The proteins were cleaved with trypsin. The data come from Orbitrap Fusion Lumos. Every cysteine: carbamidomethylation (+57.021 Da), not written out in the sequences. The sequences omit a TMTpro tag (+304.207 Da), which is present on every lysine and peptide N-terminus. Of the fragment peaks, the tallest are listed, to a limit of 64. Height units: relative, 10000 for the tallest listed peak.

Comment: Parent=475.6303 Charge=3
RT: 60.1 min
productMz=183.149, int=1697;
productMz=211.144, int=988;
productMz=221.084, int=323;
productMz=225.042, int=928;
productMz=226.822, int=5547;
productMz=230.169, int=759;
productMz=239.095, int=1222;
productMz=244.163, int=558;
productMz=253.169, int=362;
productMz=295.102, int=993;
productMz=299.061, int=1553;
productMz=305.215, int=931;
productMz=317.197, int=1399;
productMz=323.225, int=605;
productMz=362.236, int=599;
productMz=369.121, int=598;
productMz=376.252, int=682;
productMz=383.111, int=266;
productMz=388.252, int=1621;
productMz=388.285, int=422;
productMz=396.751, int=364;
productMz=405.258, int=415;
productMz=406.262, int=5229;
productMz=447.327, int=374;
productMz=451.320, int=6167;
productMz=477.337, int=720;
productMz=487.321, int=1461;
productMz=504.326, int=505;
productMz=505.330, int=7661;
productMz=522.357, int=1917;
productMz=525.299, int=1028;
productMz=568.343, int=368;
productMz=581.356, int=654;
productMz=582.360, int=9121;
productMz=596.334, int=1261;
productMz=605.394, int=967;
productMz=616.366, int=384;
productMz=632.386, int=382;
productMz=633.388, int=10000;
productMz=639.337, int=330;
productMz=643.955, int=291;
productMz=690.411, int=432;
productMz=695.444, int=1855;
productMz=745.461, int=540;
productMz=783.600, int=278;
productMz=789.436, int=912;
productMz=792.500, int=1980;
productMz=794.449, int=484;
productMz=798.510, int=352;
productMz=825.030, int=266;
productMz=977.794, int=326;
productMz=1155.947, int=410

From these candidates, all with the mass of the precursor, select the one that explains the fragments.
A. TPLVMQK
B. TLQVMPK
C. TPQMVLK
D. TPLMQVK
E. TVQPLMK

E = TVQPLMK. Match counts for b and y ions: 2 for A, 2 for B, 2 for C, 2 for D and 8 for E.

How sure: 0.99
Explained peaks: 633.388 -> b(3), 582.360 -> y(2), 505.330 -> b(2), 451.320 -> y(1), 406.262 -> b(1), 792.500 -> y(4), 695.444 -> y(3), 183.149 -> internal PL-CO, 487.321 -> b(2)-H2O, 211.144 -> internal PL, 605.394 -> a(3), 305.215 -> tag ion, 477.337 -> a(2), 616.366 -> b(3)-NH3, 396.751 -> y(4)^2